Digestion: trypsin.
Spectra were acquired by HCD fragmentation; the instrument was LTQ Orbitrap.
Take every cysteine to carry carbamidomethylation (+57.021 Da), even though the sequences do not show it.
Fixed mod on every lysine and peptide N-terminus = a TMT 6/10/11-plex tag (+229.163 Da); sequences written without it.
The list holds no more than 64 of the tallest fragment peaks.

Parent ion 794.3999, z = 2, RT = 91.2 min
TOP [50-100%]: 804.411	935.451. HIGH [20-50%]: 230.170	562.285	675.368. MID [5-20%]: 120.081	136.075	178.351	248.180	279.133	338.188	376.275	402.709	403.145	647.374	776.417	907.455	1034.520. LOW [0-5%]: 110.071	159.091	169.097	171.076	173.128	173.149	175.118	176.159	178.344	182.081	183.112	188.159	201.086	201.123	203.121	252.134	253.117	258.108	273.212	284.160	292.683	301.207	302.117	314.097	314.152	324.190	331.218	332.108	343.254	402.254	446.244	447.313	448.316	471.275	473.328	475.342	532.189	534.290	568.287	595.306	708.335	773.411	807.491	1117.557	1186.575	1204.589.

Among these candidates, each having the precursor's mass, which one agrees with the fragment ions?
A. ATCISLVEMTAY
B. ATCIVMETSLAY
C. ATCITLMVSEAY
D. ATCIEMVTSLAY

Answer: D (ATCIEMVTSLAY).

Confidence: near certain, 99%
Annotated peaks: y1 = 182.081; y2 = 253.117; b1 = 301.207; b2 = 402.254; b3 = 562.285; b4 = 675.368; b5 = 804.411; b6 = 935.451; b7 = 1034.520; b8-H2O = 1117.557; b9-H2O = 1204.589; a1 = 273.212; a3 = 534.290; a4 = 647.374; a5 = 776.417; a6 = 907.455; internal VT-CO = 173.128; internal VT-H2O = 183.112; internal VT = 201.123; Y immonium = 136.075; tag ion = 230.170